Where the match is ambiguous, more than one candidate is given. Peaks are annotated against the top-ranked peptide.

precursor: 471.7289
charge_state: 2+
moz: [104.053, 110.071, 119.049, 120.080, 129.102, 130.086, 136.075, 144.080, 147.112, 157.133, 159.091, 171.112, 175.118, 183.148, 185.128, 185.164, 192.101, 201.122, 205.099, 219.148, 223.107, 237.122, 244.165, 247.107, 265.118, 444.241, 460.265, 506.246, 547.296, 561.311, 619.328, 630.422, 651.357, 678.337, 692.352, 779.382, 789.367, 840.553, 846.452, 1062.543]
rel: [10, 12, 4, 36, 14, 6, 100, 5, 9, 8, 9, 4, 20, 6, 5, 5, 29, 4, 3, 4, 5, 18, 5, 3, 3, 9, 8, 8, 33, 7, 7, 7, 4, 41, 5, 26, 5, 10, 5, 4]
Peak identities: none
Likeliest peptide: not identified

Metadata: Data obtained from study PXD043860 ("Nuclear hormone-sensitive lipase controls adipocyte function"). Organism(s): Homo sapiens. Proteolytic enzyme: trypsin. MS instrument: Q Exactive. The software merged each recognised isotope cluster into one peak at charge 1.